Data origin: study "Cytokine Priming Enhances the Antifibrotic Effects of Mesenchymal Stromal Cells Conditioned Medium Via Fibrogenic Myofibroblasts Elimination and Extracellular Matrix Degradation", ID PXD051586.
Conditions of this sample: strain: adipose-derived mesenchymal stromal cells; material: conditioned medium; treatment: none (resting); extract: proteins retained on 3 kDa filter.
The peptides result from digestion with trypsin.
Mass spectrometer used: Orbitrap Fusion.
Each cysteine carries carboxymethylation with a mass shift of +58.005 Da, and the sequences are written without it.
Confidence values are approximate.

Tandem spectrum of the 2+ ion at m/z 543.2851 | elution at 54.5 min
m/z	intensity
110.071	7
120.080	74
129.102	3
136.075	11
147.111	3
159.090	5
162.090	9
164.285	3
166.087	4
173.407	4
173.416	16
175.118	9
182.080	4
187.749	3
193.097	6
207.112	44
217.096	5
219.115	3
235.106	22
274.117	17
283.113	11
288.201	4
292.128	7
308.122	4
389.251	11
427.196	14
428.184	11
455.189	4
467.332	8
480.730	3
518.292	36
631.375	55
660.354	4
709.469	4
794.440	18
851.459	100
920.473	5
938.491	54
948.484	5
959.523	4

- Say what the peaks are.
  y7 = 851.459, imm. F = 120.080, y5 = 631.375, y8 = 938.491, a2 = 207.112, y4 = 518.292, b2 = 235.106, y6 = 794.440, b3-H2O = 274.117, a4 = 427.196, imm. Y = 136.075, y3 = 389.251, y1 = 175.118, b3 = 292.128, y8-H2O = 920.473, b2-H2O = 217.096, y2 = 288.201, b4 = 455.189, int(SGY) = 308.122

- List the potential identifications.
  FSGYIETLR
Posterior probability: 0.99
Other possibilities: none close

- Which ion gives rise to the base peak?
  The peak at m/z 851.459 belongs to y7, i.e. the last 7 residues (GYIETLR), charge 1+.

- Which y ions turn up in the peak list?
  y1, y2, y3, y4, y5, y6, y7 and y8.

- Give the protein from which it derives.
  Keratin, type II cuticular Hb5 (KRT85, P78386), residues 172 to 180.